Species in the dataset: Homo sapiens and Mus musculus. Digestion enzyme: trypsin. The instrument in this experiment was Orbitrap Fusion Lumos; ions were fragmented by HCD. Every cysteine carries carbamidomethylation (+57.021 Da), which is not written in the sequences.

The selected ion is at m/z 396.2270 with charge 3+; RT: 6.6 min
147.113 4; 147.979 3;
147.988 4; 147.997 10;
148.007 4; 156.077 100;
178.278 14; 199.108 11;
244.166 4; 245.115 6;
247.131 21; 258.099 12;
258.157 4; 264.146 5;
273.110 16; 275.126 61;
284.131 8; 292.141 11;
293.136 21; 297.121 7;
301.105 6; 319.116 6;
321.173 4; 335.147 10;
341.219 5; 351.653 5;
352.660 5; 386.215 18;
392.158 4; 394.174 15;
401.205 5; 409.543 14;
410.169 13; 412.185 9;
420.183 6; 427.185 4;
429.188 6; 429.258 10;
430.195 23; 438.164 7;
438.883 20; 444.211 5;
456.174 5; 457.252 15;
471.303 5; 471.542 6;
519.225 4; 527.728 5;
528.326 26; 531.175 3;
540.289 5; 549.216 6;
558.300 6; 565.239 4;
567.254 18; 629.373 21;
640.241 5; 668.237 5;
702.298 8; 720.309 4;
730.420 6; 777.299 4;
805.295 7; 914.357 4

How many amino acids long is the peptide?
Its length is 11 residues.

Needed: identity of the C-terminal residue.
Lysine (K)

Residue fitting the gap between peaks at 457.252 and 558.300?
The spacing comes out at 101.048. That corresponds to threonine (T), residue mass 101.048.

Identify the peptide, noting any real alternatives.
#1 RTQATTGARPK [0.99]

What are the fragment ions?
y1+	147.113
y2+	244.166
b2+	258.157
b6-H2O++	321.173
b3+	386.215
a4+	429.258
b4+	457.252
y4+	471.303
y5+	528.326
b5-H2O+	540.289
b5+	558.300
y6+	629.373
y7+	730.420

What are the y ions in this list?
y1, y2, y4, y5, y6 and y7.

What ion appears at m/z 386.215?
The m/z 386.215 peak is b3+, meaning the first 3 residues (RTQ), charge 1+.